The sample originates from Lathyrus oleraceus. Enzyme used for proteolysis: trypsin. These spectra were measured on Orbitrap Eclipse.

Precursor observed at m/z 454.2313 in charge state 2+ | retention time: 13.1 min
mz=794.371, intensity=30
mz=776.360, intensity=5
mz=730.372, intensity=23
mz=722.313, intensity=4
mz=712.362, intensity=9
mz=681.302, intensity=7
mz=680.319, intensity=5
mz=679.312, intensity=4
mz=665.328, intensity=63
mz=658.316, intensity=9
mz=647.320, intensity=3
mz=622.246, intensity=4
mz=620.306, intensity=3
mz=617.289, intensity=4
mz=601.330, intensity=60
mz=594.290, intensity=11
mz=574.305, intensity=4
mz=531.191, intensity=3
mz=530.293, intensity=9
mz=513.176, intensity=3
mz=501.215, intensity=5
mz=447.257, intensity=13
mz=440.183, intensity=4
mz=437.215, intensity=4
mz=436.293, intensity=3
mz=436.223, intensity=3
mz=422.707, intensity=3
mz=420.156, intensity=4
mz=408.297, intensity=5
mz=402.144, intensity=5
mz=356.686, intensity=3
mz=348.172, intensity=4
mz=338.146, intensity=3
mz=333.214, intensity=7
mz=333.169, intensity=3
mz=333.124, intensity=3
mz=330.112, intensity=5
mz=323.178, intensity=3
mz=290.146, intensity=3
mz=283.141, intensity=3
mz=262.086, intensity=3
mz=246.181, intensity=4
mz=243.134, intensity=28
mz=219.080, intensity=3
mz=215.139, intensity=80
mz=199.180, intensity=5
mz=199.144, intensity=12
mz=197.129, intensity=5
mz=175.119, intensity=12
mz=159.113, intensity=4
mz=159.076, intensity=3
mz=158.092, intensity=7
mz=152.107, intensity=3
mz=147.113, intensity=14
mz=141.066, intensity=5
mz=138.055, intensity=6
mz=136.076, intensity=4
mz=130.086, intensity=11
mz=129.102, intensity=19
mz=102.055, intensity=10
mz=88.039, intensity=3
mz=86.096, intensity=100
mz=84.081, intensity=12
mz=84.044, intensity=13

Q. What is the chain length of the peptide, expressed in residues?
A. The peptide has 8 residues.

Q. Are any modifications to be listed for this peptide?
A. Yes, the following: oxidation on M4.

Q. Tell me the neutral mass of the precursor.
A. The calculation (m/z − 1.00728) × 2 returns 906.448 Da.

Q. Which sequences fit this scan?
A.
- LEAM(ox)NSVK (0.99)

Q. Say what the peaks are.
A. 147.113 -> y1, 246.181 -> y2, 333.214 -> y3, 447.257 -> y4, 594.290 -> y5, 665.328 -> y6, 333.169 -> y6(2+), 794.371 -> y7, 243.134 -> b2, 129.102 -> y1-H2O, 130.086 -> y1-NH3, 530.293 -> y5-CH4SO, 601.330 -> y6-CH4SO, 647.320 -> y6-H2O, 730.372 -> y7-CH4SO, 776.360 -> y7-H2O, 215.139 -> a2, 219.080 -> internal AM(ox), 262.086 -> internal M(ox)N, 333.124 -> internal AM(ox)N, 420.156 -> internal AM(ox)NS, 84.044 -> immonium E-H2O, 84.081 -> immonium K-NH3, 86.096 -> immonium L/I, 102.055 -> immonium E

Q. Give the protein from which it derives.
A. Plastid-lipid-associated protein 4 (KIW84_015813, A0A9D5BRU3, Pisum sativum), residues 128 to 135.

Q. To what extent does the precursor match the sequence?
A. theoretical_mz=454.2313; error=0.0 ppm.

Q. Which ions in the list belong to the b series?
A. b2.

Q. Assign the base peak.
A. Assignment for m/z 86.096: immonium L/I, i.e. the immonium ion of leucine or isoleucine.